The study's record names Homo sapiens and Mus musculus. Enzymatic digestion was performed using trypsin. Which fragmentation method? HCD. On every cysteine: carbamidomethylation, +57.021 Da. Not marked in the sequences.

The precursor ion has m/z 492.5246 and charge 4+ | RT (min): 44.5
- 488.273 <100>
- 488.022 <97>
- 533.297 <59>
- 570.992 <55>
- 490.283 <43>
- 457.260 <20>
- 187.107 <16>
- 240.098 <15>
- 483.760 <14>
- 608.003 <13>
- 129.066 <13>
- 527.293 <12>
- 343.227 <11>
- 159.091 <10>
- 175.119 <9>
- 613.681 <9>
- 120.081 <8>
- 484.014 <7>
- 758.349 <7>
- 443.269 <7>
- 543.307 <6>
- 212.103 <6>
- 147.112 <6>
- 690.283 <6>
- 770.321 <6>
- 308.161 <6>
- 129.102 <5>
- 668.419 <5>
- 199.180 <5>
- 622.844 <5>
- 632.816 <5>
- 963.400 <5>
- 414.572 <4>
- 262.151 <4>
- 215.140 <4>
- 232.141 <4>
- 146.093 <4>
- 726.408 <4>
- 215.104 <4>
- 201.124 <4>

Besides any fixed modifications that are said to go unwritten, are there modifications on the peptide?
The answer is no.

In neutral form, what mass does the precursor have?
1966.069 Da [(m/z − 1.00728) × 4].

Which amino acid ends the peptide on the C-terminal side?
R = arginine.

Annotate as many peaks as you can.
y(1) 175.12
y(5)^2 343.23
y(7)^2 443.27
y(9)^2 543.31
y(10)^3 414.57
y(11)^3 457.26
y(12)^3 490.28
y(13)^3 533.30
y(14)^3 570.99
y(15)^3 613.68
y(5)-NH3 668.42
y(12)-NH3^2 726.41
b(2)-NH3 240.10
b(11)-H2O^2 632.82
parent-H2O^4 488.02
parent-NH3^4 488.27

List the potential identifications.
1. QQLEVQRAEAELLRQR - 0.99

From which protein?
Homer protein homolog 3 (Homer3, Q99JP6, Mus musculus), residues 215 to 230.

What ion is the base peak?
You are looking at parent-NH3^4 at m/z 488.273, which corresponds to the whole peptide after loss of ammonia.

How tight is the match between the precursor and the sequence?
Theory gives m/z 492.5250; the error is then -0.8 ppm.